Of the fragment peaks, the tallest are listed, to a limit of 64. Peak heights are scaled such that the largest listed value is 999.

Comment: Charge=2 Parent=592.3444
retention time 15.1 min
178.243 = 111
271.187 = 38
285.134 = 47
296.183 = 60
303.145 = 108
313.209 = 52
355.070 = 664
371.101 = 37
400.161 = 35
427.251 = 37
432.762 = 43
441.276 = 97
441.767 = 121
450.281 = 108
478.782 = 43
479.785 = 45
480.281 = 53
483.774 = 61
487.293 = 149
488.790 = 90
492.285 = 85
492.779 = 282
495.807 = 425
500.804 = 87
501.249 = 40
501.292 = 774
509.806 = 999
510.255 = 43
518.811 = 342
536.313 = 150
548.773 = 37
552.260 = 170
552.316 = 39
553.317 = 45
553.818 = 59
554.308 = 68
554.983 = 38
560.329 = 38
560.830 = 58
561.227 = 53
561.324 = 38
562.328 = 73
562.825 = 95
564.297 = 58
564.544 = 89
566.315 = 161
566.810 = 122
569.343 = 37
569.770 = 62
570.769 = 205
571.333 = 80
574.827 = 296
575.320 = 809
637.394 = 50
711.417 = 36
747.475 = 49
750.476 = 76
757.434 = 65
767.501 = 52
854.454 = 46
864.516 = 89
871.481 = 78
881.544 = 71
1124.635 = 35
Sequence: RRNKVLNHF
P(correct): 99%
Intensity explained: 33%
Bonds covered: 5 of 8
Protein's organism: Homo sapiens
Precursor neutral mass: 1182.674 Da
Assignments: y2 303.145, y6 757.434, y7 871.481, b2 313.209, b3 427.251, b6 767.501, b7 881.544, b7^2+ 441.276, b8^2+ 509.806, y2-H2O 285.134, y3-NH3 400.161, y7-NH3 854.454, b2-NH3 296.183, b5-NH3 637.394, b6-NH3 750.476, b7-NH3 864.516, b7-NH3^2+ 432.762, b8-H2O^2+ 500.804, b8-NH3^2+ 501.292

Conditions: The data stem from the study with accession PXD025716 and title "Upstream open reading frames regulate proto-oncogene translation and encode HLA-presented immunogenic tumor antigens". The sample comes from Homo sapiens. Conditions of this sample: material: CD34-enriched hematopoietic progenitor cells from mobilized blood; clinical group: benign (no hematological malignancy); extract: HLA class I peptides (W6/32 immunoaffinity); method: nano-LC-MS/MS, Orbitrap Fusion Lumos, CID, positive. No digest: the peptides were measured without adding a protease. Fragmented using CID.